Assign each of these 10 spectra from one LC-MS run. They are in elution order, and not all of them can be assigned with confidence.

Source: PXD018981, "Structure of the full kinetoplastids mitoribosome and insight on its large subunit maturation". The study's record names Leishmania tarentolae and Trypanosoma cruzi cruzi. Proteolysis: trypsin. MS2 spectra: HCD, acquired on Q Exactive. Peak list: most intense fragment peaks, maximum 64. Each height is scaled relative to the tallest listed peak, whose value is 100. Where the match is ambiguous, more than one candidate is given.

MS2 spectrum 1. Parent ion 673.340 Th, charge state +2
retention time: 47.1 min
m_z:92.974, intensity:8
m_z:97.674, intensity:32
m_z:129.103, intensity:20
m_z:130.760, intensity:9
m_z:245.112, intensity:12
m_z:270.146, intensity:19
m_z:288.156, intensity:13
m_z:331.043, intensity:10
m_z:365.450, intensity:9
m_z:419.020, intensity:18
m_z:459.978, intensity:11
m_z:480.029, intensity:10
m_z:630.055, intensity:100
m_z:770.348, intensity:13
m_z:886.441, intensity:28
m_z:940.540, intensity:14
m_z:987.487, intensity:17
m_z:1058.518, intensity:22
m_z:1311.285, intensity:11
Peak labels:
* 886.441 = y10
* 987.487 = y11
* 1058.518 = y12
* 288.156 = b3
* 270.146 = b3-H2O
Proposed peptide: SSIATGGDTAAAAPR (0.60)

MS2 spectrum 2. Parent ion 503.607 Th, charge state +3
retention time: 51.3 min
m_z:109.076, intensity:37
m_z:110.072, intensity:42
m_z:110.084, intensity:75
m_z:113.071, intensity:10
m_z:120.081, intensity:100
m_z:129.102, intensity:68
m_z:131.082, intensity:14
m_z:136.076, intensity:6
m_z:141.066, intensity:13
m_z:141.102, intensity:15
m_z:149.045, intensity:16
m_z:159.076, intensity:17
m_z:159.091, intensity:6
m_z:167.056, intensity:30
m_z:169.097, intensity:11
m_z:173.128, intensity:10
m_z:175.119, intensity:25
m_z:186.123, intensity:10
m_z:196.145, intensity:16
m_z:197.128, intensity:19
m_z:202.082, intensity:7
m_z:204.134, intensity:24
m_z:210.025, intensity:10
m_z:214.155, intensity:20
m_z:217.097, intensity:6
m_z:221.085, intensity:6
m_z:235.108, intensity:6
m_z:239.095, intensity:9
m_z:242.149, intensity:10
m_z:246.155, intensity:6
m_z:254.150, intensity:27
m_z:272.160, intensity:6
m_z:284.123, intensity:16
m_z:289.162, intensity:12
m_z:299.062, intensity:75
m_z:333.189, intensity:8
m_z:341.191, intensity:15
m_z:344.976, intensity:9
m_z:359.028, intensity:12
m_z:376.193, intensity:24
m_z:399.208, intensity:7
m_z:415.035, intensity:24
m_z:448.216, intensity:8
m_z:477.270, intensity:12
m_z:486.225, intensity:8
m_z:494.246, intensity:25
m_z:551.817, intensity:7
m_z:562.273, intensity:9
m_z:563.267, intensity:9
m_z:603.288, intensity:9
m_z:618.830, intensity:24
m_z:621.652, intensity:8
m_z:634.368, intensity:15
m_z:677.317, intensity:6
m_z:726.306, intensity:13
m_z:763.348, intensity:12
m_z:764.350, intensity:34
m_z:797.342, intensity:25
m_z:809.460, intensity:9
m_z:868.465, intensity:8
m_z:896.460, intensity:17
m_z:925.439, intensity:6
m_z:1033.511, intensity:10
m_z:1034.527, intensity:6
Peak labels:
* 175.119 = y1
* 333.189 = y3
* 448.216 = y4
* 726.306 = y6
* 797.342 = y7
* 925.439 = y8
* 136.076 = immonium Y
Proposed peptide: KTVAALKAYDDASR (0.90); or GTLPADYRPPVHGK via the M+1 peak (0.05)
The evidence is split between these peptides.
Protein match: Mitochondrial RNA binding complex 1 subunit (LtaPh_3327400, A0A640KWS6); Organism: Leishmania tarentolae

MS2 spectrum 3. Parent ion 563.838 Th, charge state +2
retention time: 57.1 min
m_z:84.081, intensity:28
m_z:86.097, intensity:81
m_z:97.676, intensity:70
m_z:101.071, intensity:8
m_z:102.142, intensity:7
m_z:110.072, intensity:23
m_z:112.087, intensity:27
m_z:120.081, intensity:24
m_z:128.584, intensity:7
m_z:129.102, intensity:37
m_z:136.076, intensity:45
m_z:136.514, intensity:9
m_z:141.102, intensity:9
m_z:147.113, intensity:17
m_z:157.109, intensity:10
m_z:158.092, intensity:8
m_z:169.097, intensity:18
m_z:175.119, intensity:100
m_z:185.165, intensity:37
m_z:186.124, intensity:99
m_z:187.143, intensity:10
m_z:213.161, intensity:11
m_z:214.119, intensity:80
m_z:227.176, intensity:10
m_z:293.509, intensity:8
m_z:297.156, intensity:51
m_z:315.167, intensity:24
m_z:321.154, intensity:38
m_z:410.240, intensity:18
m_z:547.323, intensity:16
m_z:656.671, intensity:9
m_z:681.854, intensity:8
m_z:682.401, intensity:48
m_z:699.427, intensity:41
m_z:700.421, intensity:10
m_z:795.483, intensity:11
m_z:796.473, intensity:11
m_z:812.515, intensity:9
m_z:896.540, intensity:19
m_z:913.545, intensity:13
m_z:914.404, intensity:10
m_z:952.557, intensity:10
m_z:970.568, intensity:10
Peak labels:
* 175.119 = y1
* 699.427 = y6
* 812.515 = y7
* 214.119 = b2
* 315.167 = b3
* 952.557 = b9
* 157.109 = y1-H2O
* 158.092 = y1-NH3
* 682.401 = y6-NH3
* 795.483 = y7-NH3
* 297.156 = b3-H2O
* 410.240 = b4-H2O
* 186.124 = a2
* 86.097 = immonium L/I
* 112.087 = immonium R-NH3
Proposed peptide: NVTIPIRASR (0.90)
Protein match: tRNA/rRNA methyltransferase SpoU type domain-containing protein (LtaPh_3529100, A0A640KZ34); Organism: Leishmania tarentolae

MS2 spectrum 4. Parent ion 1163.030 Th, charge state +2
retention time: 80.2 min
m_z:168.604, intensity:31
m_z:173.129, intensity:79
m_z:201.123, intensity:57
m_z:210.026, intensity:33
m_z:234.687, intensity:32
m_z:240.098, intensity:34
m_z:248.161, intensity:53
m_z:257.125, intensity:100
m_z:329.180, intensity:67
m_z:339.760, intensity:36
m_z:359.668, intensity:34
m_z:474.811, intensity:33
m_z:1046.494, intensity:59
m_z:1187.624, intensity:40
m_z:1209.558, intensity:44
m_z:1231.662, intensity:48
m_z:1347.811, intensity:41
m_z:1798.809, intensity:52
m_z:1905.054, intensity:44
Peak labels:
* 248.161 = y2
* 1046.494 = y9
* 1209.558 = y10
* 201.123 = b2
* 329.180 = b3
* 173.129 = a2
Proposed peptide: TVQQADGTWEYHYNNGNVTK (0.90)
Protein match: Uncharacterized protein (LtaPh_3408100, A0A640KRK2); Organism: Leishmania tarentolae

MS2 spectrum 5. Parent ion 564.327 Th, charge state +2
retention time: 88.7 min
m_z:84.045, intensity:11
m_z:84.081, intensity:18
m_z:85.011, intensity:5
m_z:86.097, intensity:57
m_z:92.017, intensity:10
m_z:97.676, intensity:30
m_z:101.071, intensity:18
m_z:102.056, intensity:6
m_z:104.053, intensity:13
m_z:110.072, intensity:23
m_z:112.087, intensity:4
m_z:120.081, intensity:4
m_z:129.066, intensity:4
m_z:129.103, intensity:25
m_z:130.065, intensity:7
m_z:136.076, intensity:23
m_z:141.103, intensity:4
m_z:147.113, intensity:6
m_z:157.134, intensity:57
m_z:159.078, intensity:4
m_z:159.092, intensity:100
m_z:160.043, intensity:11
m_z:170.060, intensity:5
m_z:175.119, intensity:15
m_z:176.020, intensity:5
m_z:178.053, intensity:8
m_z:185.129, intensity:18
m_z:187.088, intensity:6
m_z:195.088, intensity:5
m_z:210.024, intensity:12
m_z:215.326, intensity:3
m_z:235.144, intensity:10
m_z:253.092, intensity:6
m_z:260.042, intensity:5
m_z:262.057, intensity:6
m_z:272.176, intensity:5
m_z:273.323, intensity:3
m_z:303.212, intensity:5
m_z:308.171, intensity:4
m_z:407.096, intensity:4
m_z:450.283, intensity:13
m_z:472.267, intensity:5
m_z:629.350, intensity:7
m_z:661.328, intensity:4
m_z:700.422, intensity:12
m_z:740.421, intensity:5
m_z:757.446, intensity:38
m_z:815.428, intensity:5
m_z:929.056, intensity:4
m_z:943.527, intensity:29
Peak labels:
* 147.113 = y1
* 303.212 = y2
* 450.283 = y3
* 700.422 = y5
* 757.446 = y6
* 943.527 = y7
* 472.267 = y7++
* 185.129 = b2
* 129.103 = y1-H2O
* 740.421 = y6-NH3
* 157.134 = a2
* 195.088 = int(GH)
* 308.171 = int(GHI)
* 84.081 = immonium K-NH3
* 86.097 = immonium L/I
* 110.072 = immonium H
* 112.087 = immonium R-NH3
* 120.081 = immonium F
* 159.092 = immonium W
Proposed peptide: ALWGHIFRK (0.99)
Protein match: Uncharacterized protein (LtaPh_3028900, A0A640KMF6); Organism: Leishmania tarentolae

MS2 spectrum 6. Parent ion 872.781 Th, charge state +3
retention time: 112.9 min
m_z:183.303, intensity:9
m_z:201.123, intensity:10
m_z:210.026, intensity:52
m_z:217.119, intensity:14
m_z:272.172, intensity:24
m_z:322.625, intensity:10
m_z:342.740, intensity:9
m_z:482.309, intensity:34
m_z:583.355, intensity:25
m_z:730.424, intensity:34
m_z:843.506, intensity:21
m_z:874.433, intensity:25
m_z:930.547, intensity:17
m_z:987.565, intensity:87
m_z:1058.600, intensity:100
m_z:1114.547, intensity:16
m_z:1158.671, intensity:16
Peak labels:
* 272.172 = y2
* 482.309 = y4
* 583.355 = y5
* 730.424 = y6
* 843.506 = y7
* 930.547 = y8
* 987.565 = y9
* 1058.600 = y10
* 1114.547 = b11
* 201.123 = int(TV)
Proposed peptide: KATDSRGDSPVDETVAGSLFTPLPR (0.90)
Protein match: Uncharacterized protein (LtaPh_3309100, A0A640KQB8); Organism: Leishmania tarentolae

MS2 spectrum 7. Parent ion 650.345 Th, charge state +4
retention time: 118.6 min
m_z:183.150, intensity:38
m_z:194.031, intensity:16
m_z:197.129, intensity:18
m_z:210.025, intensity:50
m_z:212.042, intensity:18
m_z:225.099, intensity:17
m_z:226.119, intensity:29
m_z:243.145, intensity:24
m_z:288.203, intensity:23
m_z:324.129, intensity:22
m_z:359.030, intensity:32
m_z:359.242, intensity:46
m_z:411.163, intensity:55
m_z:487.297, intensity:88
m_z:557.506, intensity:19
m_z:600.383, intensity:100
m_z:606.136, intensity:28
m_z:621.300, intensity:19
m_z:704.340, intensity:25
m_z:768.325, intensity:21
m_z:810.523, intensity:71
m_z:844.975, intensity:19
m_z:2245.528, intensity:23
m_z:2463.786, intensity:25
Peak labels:
* 288.203 = y2
* 359.242 = y3
* 487.297 = y4
* 600.383 = y5
* 810.523 = y7
* 844.975 = y15++
* 324.129 = b3
* 411.163 = b4
* 621.300 = b6
* 704.340 = b7-H2O
* 225.099 = int(HS)
* 243.145 = int(NK)
Proposed peptide: GEHSPLTSTGDLYNKSTPLLQALR (0.90)
Protein match: Uncharacterized protein (LtaPh_2710600, A0A640KKI3); Organism: Leishmania tarentolae

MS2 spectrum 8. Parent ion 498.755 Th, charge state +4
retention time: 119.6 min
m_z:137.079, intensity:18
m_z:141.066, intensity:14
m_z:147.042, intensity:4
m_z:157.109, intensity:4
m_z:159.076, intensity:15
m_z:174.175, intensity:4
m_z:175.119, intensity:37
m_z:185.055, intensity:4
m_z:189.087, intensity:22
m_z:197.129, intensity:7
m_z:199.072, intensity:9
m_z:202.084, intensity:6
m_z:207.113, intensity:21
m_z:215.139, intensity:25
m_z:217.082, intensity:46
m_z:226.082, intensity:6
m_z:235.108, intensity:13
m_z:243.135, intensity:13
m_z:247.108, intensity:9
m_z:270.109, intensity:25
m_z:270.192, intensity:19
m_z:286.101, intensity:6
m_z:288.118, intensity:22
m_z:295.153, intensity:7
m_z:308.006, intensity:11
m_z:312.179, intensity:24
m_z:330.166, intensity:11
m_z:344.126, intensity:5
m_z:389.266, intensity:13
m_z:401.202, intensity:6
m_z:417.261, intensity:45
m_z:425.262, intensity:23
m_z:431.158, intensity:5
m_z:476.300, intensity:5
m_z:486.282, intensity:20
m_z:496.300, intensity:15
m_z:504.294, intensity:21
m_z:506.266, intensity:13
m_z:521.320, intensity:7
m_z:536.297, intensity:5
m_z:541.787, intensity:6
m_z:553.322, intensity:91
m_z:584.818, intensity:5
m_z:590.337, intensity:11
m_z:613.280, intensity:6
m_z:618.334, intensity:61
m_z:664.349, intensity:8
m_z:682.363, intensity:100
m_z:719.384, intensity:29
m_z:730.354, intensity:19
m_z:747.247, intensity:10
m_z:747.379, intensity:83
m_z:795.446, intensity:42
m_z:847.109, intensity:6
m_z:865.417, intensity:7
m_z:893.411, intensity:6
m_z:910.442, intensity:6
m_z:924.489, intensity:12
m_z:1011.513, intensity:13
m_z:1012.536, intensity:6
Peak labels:
* 175.119 = y1
* 312.179 = y2
* 425.262 = y3
* 496.300 = y4
* 553.322 = y5
* 682.363 = y6
* 795.446 = y7
* 924.489 = y8
* 1011.513 = y9
* 506.266 = y9++
* 541.787 = y10++
* 270.192 = b2
* 417.261 = b3
* 504.294 = b4
* 618.334 = b5
* 747.379 = b6
* 910.442 = b7
* 157.109 = y1-H2O
* 295.153 = y2-NH3
* 536.297 = y5-NH3
* 664.349 = y6-H2O
* 486.282 = b4-H2O
* 730.354 = b6-NH3
* 893.411 = b7-NH3
* 389.266 = a3
* 476.300 = a4
* 590.337 = a5
* 719.384 = a6
* 141.066 = int(AS-H2O)
* 159.076 = int(AS)
* 189.087 = int(SE-CO)
* 199.072 = int(SE-H2O)
* 202.084 = int(SN)
* 207.113 = int(FS-CO)
* 215.139 = int(EI-CO)
* 217.082 = int(SE)
* 235.108 = int(FS)
* 243.135 = int(EI)
* 270.109 = int(ASE-H2O)
* 288.118 = int(ASE)
* 330.166 = int(SEI)
* 401.202 = int(ASEI)
Proposed peptide: RLFSNEYASEIEGALHR (0.99)
Protein match: Uncharacterized protein (LtaPh_2706400, A0A640KK59); Organism: Leishmania tarentolae

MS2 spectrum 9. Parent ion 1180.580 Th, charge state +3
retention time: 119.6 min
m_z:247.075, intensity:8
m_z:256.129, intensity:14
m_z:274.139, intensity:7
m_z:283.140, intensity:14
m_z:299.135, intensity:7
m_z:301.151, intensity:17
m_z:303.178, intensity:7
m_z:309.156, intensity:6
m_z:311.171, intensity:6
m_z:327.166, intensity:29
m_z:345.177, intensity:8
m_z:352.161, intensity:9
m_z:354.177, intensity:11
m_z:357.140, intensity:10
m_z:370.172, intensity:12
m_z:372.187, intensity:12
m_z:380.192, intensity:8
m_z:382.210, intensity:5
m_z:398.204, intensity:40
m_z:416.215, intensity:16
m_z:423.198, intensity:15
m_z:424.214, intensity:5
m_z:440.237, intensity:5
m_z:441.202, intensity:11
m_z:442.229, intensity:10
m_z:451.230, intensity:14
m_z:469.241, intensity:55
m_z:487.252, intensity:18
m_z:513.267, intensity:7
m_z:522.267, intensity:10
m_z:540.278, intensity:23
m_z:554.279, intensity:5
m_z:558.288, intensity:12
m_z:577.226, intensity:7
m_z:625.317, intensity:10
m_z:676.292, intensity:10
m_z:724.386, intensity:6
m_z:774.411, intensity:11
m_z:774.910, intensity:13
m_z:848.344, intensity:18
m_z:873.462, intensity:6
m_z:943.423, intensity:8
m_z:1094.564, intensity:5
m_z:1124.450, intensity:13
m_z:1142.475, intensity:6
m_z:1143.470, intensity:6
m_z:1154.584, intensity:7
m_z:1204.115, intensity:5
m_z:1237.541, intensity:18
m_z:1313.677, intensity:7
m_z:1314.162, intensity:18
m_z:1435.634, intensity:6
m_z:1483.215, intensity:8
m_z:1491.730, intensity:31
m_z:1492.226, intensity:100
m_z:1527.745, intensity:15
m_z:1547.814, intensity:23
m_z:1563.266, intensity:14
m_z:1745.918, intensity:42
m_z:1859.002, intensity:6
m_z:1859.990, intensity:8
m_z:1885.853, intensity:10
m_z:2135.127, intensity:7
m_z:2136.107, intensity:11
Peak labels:
* 303.178 = y2
* 440.237 = y3
* 554.279 = y4
* 625.317 = y5
* 724.386 = y6
* 1094.564 = y9
* 1547.814 = y13
* 774.411 = y13++
* 1745.918 = y15
* 873.462 = y15++
* 1859.002 = y16
* 2135.127 = y18
* 1491.730 = y27++
* 274.139 = b3
* 345.177 = b4
* 416.215 = b5
* 487.252 = b6
* 558.288 = b7
* 1483.215 = y27-NH3++
* 256.129 = b3-H2O
* 327.166 = b4-H2O
* 398.204 = b5-H2O
* 469.241 = b6-H2O
* 540.278 = b7-H2O
* 301.151 = int(SAAA)
* 311.171 = int(AAAP)
* 357.140 = int(PGSD)
* 577.226 = int(PGSDGY)
* 774.910 = y13++ isotope
* 1492.226 = y27++ isotope
* 1859.990 = y16 isotope
Proposed peptide: SVSAAAAPGSDGYVGDFEIPTPPMKEQLVANHQR (0.90)
Protein match: tRNA/rRNA methyltransferase SpoU type domain-containing protein (LtaPh_3529100, A0A640KZ34); Organism: Leishmania tarentolae

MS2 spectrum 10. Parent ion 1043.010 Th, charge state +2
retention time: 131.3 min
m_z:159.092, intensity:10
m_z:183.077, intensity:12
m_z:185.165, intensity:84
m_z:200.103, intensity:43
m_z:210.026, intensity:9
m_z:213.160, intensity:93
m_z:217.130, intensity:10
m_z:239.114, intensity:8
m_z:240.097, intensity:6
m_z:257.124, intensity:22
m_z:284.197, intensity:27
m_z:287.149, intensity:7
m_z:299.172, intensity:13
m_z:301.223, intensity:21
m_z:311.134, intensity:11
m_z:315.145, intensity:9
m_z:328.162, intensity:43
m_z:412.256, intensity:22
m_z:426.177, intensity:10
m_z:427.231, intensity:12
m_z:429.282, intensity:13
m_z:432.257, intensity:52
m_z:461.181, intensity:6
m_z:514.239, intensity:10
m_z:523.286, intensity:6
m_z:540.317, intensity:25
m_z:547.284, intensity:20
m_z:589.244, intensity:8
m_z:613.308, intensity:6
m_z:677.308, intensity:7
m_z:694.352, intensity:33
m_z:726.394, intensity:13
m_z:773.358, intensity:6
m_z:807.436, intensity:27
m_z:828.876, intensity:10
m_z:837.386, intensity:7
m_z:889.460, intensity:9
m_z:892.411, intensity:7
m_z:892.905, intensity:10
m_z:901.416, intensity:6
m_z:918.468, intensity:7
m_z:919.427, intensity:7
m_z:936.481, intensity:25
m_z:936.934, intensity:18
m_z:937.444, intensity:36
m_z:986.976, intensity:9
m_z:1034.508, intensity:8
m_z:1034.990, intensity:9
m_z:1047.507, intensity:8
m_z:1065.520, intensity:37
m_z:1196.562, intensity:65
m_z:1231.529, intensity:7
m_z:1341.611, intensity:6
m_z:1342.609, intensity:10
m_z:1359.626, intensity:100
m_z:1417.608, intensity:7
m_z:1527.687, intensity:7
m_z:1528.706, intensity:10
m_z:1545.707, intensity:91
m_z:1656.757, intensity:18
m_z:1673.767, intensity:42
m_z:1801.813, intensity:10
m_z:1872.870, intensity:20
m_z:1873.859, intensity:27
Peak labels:
* 432.257 = y3
* 547.284 = y4
* 694.352 = y5
* 807.436 = y6
* 936.481 = y7
* 1065.520 = y8
* 1196.562 = y9
* 1359.626 = y10
* 1545.707 = y11
* 773.358 = y11++
* 1673.767 = y12
* 837.386 = y12++
* 1801.813 = y13
* 901.416 = y13++
* 1872.870 = y14
* 936.934 = y14++
* 213.160 = b2
* 284.197 = b3
* 412.256 = b4
* 540.317 = b5
* 726.394 = b6
* 889.460 = b7
* 918.468 = y7-H2O
* 1047.507 = y8-H2O
* 1341.611 = y10-H2O
* 1342.609 = y10-NH3
* 1527.687 = y11-H2O
* 828.876 = y12-NH3++
* 892.411 = y13-H2O++
* 892.905 = y13-NH3++
* 523.286 = b5-NH3
* 185.165 = a2
* 200.103 = int(AQ)
* 257.124 = int(QQ)
* 287.149 = int(QW-CO)
* 299.172 = int(VAQ)
* 315.145 = int(QW)
* 328.162 = int(AQQ)
* 427.231 = int(VAQQ)
* 514.239 = int(AQQW)
* 159.092 = immonium W
* 937.444 = y14++ isotope
* 1873.859 = y14 isotope
Proposed peptide: IVAQQWYMEELFDREK (0.99)
Protein match: Uncharacterized protein (LtaPh_0700700, A0A640K9E5); Organism: Leishmania tarentolae